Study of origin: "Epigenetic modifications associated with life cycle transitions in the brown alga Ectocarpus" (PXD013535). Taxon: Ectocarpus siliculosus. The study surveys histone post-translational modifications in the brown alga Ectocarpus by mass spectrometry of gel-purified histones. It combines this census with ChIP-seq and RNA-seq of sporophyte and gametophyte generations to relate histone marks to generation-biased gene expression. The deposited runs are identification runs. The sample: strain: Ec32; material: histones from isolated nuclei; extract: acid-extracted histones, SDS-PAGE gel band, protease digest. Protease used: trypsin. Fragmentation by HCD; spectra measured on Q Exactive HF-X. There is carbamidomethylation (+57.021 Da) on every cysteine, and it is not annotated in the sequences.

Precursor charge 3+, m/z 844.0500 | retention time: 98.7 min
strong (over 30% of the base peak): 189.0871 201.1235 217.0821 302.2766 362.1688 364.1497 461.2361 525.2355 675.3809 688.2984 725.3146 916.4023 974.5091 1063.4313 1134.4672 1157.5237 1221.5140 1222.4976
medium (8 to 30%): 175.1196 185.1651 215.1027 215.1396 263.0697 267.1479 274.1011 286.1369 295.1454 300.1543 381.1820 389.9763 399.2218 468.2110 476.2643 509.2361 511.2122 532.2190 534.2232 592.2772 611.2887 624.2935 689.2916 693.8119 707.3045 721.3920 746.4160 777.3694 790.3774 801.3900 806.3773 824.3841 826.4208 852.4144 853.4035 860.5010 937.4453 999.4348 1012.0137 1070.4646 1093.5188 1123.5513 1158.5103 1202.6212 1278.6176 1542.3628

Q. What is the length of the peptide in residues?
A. 23 residues long.

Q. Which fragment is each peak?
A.
- a2, 189.0871
- internal VD, 215.1027
- b2, 217.0821
- internal M(ox)D, 263.0697
- internal FF-CO, 267.1479
- internal ADS, 274.1011
- internal FF, 295.1454
- internal LAD, 300.1543
- internal FVD, 362.1688
- b3, 364.1497
- y3, 381.1820
- internal DVLA, 399.2218
- y5-CH4SO, 461.2361
- y4, 468.2110
- internal FFVD, 509.2361
- b4, 511.2122
- y5, 525.2355
- y9++, 532.2190
- b5-H2O, 592.2772
- y6, 688.2984
- b6-H2O, 707.3045
- b6, 725.3146
- y7, 801.3900
- b7-H2O, 806.3773
- b7, 824.3841
- y8-CH4SO, 852.4144
- y8, 916.4023
- y9, 1063.4313
- b10, 1123.5513
- y10, 1134.4672
- y21++, 1157.5237
- y11, 1221.5140

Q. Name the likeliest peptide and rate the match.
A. SEFFVDVLADSVSAM(ox)DLYGSSM(ox)K
Conf.: very strong
Not ruled out: none in contention